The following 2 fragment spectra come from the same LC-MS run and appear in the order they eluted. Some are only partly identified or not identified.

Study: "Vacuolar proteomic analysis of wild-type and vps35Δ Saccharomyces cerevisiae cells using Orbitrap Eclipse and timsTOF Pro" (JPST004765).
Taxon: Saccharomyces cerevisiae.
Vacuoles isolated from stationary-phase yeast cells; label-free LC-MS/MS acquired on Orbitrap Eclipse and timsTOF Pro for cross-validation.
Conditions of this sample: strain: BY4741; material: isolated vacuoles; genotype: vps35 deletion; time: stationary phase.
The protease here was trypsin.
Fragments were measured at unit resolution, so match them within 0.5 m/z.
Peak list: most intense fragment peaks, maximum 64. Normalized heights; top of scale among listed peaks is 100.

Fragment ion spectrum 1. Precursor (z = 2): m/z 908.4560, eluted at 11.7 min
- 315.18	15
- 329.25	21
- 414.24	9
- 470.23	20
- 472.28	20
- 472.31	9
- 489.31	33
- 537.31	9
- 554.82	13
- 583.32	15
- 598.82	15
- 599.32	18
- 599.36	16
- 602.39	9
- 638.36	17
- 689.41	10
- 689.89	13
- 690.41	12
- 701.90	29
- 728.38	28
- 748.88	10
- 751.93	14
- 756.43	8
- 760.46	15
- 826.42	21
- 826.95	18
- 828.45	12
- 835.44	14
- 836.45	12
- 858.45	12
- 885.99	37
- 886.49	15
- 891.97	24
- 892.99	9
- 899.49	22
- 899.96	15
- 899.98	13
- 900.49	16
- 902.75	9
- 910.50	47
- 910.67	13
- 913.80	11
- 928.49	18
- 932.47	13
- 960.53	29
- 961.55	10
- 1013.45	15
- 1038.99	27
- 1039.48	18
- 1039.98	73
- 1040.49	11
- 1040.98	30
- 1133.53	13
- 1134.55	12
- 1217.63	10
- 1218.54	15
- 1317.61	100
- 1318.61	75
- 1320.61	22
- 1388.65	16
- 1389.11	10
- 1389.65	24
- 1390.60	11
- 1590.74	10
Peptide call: unknown

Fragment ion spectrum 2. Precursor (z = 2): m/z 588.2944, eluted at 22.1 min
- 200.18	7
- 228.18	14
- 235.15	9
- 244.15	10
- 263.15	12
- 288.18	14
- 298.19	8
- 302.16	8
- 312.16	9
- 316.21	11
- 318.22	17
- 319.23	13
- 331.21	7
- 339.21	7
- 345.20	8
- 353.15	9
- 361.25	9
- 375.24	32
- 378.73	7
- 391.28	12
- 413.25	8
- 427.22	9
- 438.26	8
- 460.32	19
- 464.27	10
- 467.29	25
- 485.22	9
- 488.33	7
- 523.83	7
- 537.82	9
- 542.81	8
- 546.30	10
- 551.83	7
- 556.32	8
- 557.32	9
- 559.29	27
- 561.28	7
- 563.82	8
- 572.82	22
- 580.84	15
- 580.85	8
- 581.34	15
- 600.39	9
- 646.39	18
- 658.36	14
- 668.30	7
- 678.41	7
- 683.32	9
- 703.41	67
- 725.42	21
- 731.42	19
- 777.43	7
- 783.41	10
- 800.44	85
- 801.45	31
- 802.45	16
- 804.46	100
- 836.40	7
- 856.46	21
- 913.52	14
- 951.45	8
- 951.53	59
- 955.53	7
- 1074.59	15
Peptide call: unknown